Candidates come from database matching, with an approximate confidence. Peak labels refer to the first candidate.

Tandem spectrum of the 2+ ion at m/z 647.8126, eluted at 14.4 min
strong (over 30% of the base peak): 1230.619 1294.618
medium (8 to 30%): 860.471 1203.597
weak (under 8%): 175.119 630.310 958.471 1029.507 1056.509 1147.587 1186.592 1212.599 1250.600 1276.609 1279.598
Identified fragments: 175.119 (y1 +R) | 860.471 (y7) | 1147.587 (y10 +TAD) | 958.471 (y8-NH3) | 1029.507 (y9-NH3) | 1056.509 (b10-CH4SO) | 1294.618 (precursor)
Candidate peptides:
1. M(ox)TADSRSQVQR [90%]
Calculated monoisotopic mass: 1293.6095 Da; Cleavages seen: 3 of 10; Protein's organism: Homo sapiens; Residues whose order the peaks leave open: T2-D4, S5-Q10

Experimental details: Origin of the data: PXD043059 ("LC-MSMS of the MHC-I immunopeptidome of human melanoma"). This sample is of Homo sapiens origin. Sample conditions: extract: MHC class I immunoprecipitated peptides. Keep in mind that nobody digested this sample with a protease before measuring it. The mass spectrometer was orbitrap.